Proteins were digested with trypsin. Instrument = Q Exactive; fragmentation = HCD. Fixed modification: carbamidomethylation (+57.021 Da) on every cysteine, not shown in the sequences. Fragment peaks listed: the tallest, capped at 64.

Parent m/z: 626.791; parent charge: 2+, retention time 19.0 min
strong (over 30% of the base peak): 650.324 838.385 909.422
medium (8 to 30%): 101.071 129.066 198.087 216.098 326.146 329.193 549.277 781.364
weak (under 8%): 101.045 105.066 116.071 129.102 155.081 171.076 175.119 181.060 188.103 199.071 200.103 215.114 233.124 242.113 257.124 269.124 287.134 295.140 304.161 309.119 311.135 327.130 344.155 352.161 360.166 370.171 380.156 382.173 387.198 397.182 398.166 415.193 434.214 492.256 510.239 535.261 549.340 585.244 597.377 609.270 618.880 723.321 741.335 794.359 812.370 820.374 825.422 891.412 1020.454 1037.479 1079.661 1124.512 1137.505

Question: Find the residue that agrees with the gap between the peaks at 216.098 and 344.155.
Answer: The step is 128.057; glutamine (Q) has residue mass 128.059 and matches it.

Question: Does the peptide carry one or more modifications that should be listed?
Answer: No reportable modification.

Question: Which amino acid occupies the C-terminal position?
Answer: Proline [P].

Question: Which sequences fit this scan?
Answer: {"GASQAGMTGYGRP": 0.99}

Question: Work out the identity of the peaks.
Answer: 838.385 is y8 | 909.422 is y9 | 650.324 is y6 | 216.098 is b3 | 549.277 is y5 | 781.364 is y7 | 101.071 is a2 | 129.066 is b2 | 329.193 is y3 | 326.146 is b4-H2O | 198.087 is b3-H2O | 510.239 is y10-H2O++ | 1020.454 is y10-NH3 | 1037.479 is y10 | 287.134 is internal ASQ | 415.193 is b5 | 200.103 is internal QA | 492.256 is y4 | 398.166 is b5-NH3 | 1124.512 is y11 | 397.182 is b5-H2O | 344.155 is b4 | 116.071 is y1 | 820.374 is y8-H2O | 269.124 is internal ASQ-H2O | 327.130 is b4-NH3 | 1137.505 is b12 | 891.412 is y9-H2O | 257.124 is internal QAG | 188.103 is a3 | 434.214 is internal GYGR | 387.198 is a5 | 585.244 is b7-H2O

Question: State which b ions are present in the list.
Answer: b2, b3, b4, b5 and b12.

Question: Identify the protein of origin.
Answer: Transgelin (TAGLN, Q01995), residues 184 to 196.